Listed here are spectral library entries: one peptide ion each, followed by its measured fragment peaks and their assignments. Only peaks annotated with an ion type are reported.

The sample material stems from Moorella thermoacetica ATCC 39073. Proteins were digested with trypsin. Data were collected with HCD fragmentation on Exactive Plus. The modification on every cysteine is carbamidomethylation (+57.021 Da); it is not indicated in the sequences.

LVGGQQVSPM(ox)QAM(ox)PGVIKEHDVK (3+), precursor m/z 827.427
185.165[92] [a2]
213.159[39] [b2]
243.108[28] [int GGQ]
245.096[12] [int PM(ox)]
246.181[35] [y2]
257.123[8] [int QQ]
270.181[9] [b3]
342.178[13] [int VGGQ]
356.194[9] [int QQV]
361.208[9] [y3]
371.167[15] [int GGQQ]
373.153[17] [int PM(ox)Q]
444.192[9] [int PM(ox)QA]
455.262[11] [b5]
498.266[21] [y4]
561.318[16] [y10++]
566.299[8] [b6-NH3]
583.320[16] [b6]
591.226[11] [int PM(ox)QAM(ox)]
627.309[16] [y5]
682.389[18] [b7]
755.404[16] [y6]
769.426[13] [b8]
824.429[34] [y15-CH4SO++]
856.428[40] [y15++]
867.946[43] [y16-CH4SO++]
891.437[8] [y16-NH3++]
899.944[44] [y16++]
917.479[12] [y17-CH4SO++]
949.473[13] [y17++]
1013.498[13] [b10]
1024.578[9] [y9]
1102.563[20] [y21-CH4SO++]
1121.629[100] [y10]
1134.548[17] [y21++]
1204.669[10] [y11-CH4SO]
1268.672[13] [y11]
Confidence: 99%

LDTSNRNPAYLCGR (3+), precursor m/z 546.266
136.076[47] [imm Y]
158.092[13] [y1-NH3]
175.119[57] [y1]
201.123[31] [a2]
229.117[29] [b2]
375.143[11] [y3-NH3]
392.169[25] [y3]
505.255[32] [y4]
610.799[13] [y10++]
654.317[26] [y11++]
668.317[100] [y5]
687.341[11] [b6]
704.840[88] [y12++]
739.353[15] [y6]
753.345[16] [y13-H2O++]
753.843[17] [y13-NH3++]
762.353[56] [y13++]
801.382[34] [b7]
836.406[19] [y7]
Confidence: 99%

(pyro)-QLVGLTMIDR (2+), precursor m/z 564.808
84.045[7] [a1]
86.097[100] [imm L/I]
104.053[2] [imm M]
112.087[4] [imm R-NH3]
129.102[15] [int VG-CO]
143.117[10] [int GL-CO]
157.097[5] [int VG]
158.092[2] [y1-NH3]
171.112[5] [int GL]
175.118[39] [y1]
197.128[8] [a2]
201.124[4] [int ID-CO]
205.099[2] [int TM-CO]
215.138[4] [int LT]
225.123[4] [b2]
229.118[3] [int ID]
233.096[2] [int TM]
254.150[5] [int GLT-H2O]
272.162[5] [int GLT]
273.117[2] [y2-NH3]
290.145[11] [y2]
296.196[9] [a3]
324.191[33] [b3]
353.218[5] [a4]
365.697[2] [y6-H2O++]
381.212[31] [b4]
394.209[6] [y7-H2O++]
403.229[12] [y3]
534.269[21] [y4]
577.334[2] [b6-H2O]
635.315[67] [y5]
748.397[7] [y6]
787.407[6] [y7-H2O]
805.422[37] [y7]
Confidence: 99%